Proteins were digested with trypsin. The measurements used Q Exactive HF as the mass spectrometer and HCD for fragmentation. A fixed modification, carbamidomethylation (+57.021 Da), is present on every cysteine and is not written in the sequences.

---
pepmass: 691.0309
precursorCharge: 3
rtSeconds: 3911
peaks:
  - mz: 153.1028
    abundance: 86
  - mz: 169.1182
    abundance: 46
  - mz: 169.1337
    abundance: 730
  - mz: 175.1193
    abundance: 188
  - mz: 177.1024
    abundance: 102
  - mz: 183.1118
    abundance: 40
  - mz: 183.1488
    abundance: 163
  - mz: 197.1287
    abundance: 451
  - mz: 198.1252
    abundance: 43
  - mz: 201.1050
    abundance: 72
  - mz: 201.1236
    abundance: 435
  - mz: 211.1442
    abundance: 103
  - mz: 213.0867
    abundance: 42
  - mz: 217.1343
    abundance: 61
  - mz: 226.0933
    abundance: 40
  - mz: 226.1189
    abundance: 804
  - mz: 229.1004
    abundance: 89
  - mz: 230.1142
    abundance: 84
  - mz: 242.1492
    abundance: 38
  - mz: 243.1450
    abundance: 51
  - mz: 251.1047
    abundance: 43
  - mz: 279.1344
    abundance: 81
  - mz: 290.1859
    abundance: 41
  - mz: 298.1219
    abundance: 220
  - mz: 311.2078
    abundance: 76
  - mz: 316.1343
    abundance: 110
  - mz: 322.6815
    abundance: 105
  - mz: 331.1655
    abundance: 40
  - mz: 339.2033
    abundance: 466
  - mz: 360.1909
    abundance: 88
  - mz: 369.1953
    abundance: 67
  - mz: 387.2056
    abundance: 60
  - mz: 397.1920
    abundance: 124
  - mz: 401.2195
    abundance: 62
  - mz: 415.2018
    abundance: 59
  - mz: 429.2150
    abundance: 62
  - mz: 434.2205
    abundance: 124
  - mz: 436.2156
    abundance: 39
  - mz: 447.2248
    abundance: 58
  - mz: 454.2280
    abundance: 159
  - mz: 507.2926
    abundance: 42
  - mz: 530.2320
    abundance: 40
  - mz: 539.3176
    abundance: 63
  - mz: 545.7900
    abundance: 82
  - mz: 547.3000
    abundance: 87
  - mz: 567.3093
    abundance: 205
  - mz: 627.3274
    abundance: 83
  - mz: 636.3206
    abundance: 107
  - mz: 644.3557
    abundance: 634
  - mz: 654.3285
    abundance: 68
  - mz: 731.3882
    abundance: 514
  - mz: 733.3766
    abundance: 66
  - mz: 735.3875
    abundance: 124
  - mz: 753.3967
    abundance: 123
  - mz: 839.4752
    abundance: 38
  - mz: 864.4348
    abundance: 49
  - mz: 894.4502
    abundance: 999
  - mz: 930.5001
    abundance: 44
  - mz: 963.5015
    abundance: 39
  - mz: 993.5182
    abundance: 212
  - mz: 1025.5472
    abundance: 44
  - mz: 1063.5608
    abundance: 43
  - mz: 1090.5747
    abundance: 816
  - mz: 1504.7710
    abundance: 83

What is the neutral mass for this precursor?
The calculation (m/z − 1.00728) × 3 returns 2070.071 Da.

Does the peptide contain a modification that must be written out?
None.

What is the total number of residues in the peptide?
Number of residues: 18.

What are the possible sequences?
DLPQLPMSVPVYSPIMQR
P(correct): 99%
Other contenders: n/a

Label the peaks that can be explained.
internal VP-28 at 169.1337, y1 at 175.1193, internal LP-28 at 183.1488, internal VP at 197.1287, internal PQ-28 at 198.1252, internal PM-28 at 201.1050, a2 at 201.1236, internal LP at 211.1442, internal PQ at 226.1189, internal PM at 229.1004, internal QL at 242.1492, internal YS at 251.1047, internal PMS-18 at 298.1219, internal PMS at 316.1343, y5^2 at 322.6815, internal LPQ at 339.2033, internal PVY at 360.1909, internal PMSV at 415.2018, internal LPMS at 429.2150, y3 at 434.2205, b4-18 at 436.2156, internal PVYS at 447.2248, b4 at 454.2280, a5 at 539.3176, y9^2 at 545.7900, y4 at 547.3000, b5 at 567.3093, y5-17 at 627.3274, y5 at 644.3557, internal PQLPMS at 654.3285, y6 at 731.3882, b8-18 at 864.4348, y7 at 894.4502, b9-18 at 963.5015, y8 at 993.5182, y9 at 1090.5747, y13 at 1504.7710